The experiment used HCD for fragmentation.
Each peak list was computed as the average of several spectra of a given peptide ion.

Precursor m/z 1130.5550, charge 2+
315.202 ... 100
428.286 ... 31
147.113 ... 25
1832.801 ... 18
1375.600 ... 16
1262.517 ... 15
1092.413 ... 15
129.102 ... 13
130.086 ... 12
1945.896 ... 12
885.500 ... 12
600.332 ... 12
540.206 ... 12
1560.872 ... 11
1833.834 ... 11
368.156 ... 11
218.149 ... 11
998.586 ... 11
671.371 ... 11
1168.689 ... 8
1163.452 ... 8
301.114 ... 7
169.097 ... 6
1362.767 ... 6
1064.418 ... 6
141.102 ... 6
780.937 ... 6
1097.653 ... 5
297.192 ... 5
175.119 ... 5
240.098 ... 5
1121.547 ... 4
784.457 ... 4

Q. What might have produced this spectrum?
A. Q[Gln->pyro-Glu]QQGDC[Carbamidomethyl]PTGHAVITLAGDLPAK (confidence 0.99)

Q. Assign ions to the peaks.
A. [(129.102, "y1-H2O"), (130.086, "y1-NH3"), (141.102, "internal PA-CO"), (147.113, "y1"), (169.097, "internal PA"), (218.149, "y2"), (240.098, "b2"), (297.192, "y3-H2O"), (301.114, "internal QGD"), (315.202, "y3"), (368.156, "b3"), (428.286, "y4"), (540.206, "b5"), (600.332, "y6"), (671.371, "y7"), (780.937, "y16 2+"), (784.457, "y8"), (885.500, "y9"), (998.586, "y10"), (1064.418, "a10"), (1092.413, "b10"), (1097.653, "y11"), (1121.547, "p-H2O 2+"), (1163.452, "b11"), (1168.689, "y12"), (1262.517, "b12"), (1362.767, "y14"), (1375.600, "b13"), (1560.872, "y16"), (1945.896, "b19")]

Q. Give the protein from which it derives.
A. O-acetyl-ADP-ribose deacetylase (ymdB, P0A8D6), residues 55 to 76.

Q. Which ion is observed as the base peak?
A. Ion y3 is the peak at m/z 315.202: the last 3 residues (PAK), charge 1+.